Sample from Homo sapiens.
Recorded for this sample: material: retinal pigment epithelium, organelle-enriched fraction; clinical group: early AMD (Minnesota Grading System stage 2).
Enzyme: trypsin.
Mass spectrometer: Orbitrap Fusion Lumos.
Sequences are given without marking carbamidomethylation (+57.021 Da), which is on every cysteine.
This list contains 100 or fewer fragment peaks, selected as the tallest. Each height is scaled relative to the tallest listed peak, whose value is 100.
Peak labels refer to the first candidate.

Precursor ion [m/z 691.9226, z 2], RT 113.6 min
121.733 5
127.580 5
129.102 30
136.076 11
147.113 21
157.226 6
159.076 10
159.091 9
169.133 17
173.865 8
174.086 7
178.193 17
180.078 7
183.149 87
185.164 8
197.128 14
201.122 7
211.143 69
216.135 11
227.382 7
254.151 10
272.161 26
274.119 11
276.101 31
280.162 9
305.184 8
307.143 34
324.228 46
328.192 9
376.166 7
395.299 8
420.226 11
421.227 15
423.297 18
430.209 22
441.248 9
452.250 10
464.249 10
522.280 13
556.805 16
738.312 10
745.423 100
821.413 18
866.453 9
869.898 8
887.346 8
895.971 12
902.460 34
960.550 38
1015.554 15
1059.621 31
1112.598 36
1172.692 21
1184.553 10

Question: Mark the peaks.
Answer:
y7 745.42
a2 183.15
b2 211.14
b3 324.23
y9 960.55
y10 1059.62
y1-H2O 129.10
y11 1172.69
y1 147.11
b4 423.30
internal-PV-CO 169.13
internal-PV 197.13
internal-SK 216.14
internal-TG 159.08
y4 452.25
internal-PPVF 441.25
a4 395.30
y3 305.18

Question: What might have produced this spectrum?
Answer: PILVSKPPVFTGK 0.99

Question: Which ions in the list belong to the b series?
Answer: b2, b3 and b4.

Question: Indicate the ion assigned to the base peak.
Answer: That peak, m/z 745.423, is y7: the last 7 residues (PPVFTGK), charge 1+.

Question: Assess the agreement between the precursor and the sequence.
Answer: Against the calculated m/z of 691.9239, the error is -1.9 ppm.

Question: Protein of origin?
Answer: Lipoamide acyltransferase component of branched-chain alpha-keto acid dehydrogenase complex, mitochondrial (DBT, P11182), residues 238 to 250.